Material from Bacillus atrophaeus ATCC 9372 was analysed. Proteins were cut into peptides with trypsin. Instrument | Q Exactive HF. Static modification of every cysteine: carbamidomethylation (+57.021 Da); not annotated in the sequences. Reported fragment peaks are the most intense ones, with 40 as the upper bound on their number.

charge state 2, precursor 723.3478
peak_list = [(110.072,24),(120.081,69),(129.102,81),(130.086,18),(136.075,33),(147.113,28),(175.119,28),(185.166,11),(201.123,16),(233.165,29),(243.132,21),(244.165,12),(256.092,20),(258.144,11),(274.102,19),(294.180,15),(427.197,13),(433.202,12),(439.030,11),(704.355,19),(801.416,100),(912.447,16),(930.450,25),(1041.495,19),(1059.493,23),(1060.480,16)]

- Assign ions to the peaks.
  801.416 is y7, 129.102 is y1-18, 147.113 is y1, 930.450 is y8, 1059.493 is y9, 243.132 is int. LE, 256.092 is b3-18, 704.355 is y6, 1041.495 is y9-18, 274.102 is b3, 130.086 is y1-17, 912.447 is y8-18, 427.197 is int. PPMT

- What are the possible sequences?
  DGTLEEPPMTN[Deamidated]LK
ID confidence: 85%
Runners-up: -

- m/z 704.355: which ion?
  The signal at m/z 704.355 corresponds to y6, namely the last 6 residues (PMTNLK), charge 1+.

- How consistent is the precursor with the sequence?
  theoretical_mz=723.3451; error=+3.8 ppm.

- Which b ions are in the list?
  b3.

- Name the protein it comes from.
  Spore peptidoglycan hydrolase (BATR1942_18690, A0ABN3ZFU9), residues 139 to 151.